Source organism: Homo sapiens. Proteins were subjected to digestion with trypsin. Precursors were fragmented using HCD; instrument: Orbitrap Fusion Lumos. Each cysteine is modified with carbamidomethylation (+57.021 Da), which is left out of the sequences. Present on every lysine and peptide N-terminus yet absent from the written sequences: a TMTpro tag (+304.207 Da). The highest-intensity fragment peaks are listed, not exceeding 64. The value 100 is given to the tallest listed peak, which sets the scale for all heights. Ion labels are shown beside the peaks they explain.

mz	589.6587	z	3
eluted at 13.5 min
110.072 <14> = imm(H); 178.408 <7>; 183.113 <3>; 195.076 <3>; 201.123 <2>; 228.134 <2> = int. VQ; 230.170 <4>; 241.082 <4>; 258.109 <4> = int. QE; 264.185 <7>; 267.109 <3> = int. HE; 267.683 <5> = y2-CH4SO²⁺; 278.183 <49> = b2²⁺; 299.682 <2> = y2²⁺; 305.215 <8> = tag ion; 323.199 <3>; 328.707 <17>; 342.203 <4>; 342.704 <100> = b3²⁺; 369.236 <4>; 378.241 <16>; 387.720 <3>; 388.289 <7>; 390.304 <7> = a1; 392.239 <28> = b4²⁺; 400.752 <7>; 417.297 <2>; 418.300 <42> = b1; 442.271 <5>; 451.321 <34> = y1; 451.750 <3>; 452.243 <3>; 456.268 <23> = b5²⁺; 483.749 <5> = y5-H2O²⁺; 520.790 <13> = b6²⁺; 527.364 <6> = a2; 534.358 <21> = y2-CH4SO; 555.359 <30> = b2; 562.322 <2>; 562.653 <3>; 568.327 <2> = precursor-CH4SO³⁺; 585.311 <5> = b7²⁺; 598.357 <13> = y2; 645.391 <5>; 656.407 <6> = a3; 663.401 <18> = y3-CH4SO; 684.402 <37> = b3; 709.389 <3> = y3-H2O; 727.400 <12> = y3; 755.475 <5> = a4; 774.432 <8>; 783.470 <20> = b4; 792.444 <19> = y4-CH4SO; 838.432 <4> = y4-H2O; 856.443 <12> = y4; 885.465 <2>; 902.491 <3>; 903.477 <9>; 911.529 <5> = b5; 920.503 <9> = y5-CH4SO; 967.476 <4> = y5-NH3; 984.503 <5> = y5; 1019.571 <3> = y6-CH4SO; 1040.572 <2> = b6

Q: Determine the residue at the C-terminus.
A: K (lysine).

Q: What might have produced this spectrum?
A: IHEVQEEM(+15.99)K [near certain]